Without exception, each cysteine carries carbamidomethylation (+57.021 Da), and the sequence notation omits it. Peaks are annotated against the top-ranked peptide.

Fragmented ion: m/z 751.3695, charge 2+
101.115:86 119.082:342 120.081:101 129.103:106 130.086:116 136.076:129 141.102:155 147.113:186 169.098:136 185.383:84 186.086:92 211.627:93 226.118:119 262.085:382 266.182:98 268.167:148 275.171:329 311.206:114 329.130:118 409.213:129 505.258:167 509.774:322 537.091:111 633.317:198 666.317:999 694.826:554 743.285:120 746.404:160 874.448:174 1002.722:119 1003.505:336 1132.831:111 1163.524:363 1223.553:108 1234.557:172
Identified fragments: 147.113 [y1 +K], 275.171 [y3 +GA], 505.258 [y5 +TE], 633.317 [y6 +Q], 746.404 [y7 +I], 874.448 [y8 +Q], 1003.505 [y9 +E], 1163.524 [y10 +C], 1234.557 [y11 +A], 666.317 [y12++ +P], 694.826 [y13++ +G], 268.167 [b3 +LGP], 129.103 [y1-H2O], 130.086 [y1-NH3], 141.102 [int. PA-CO], 169.098 [int. PA], 226.118 [int. GPA], 329.130 [int. PAC]
Best hit: LGPACEQIQTEGAK
Probability: 99%
Modified residues: only the fixed ones; Chemical formula: C62H104N18O23S; Calculated monoisotopic mass: 1500.7242 Da; Precursor error: +0.1 ppm; Bonds covered: 11 of 13; Stretches of unproven order: T10-E11, G12-A13

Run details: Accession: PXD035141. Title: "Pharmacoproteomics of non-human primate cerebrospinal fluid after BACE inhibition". The sample comes from Macaca mulatta. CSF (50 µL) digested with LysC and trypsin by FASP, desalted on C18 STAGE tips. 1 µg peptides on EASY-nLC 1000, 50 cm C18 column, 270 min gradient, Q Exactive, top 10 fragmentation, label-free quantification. Conditions of this sample: material: cerebrospinal fluid. Protease used: trypsin. Setup: Q Exactive, HCD.